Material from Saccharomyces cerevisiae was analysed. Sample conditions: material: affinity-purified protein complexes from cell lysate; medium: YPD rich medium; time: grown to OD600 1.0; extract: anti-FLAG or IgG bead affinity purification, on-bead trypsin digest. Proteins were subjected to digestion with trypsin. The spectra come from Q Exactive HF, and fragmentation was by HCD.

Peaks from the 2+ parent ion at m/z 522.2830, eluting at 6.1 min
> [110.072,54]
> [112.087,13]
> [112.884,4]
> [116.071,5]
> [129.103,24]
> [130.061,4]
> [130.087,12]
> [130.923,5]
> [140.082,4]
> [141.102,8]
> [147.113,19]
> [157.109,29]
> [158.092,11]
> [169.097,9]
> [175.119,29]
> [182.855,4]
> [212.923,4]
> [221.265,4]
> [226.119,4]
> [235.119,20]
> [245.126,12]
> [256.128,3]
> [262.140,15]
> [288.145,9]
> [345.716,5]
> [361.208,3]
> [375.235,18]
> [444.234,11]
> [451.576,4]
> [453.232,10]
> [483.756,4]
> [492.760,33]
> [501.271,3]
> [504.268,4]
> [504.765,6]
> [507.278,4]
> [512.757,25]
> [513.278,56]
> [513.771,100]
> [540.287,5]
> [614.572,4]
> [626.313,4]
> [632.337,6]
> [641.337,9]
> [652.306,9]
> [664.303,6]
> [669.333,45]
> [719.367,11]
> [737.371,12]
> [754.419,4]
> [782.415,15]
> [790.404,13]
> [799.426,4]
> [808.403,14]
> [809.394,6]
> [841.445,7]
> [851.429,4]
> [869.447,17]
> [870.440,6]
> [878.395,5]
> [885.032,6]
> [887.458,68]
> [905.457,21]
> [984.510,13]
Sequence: RPASGAEISR, probability 0.99
Modifications: none | Molecular formula: C42H74N16O15 | Theoretical neutral mass: 1042.5520 Da | Backbone bonds with an ion: 8 of 9 | Protein match: Fimbrin (SAC6, P32599) | Neutral mass: 1042.551 Da
Matched peaks: 112.087: imm. R-NH3; 141.102: internal-PA-CO; 157.109: y1-H2O+; 158.092: y1-NH3+; 169.097: internal-PA; 175.119: y1+; 245.126: y2-NH3+; 256.128: internal-PAS; 375.235: y3+; 444.234: y9++; 513.278: p-H2O++; 513.771: p-NH3++; 540.287: b6+; 632.337: y6+; 641.337: a7+; 652.306: b7-NH3+; 669.333: b7+; 719.367: y7+; 754.419: a8+; 782.415: b8+; 790.404: y8+; 851.429: b9-H2O+; 869.447: b9+; 887.458: y9+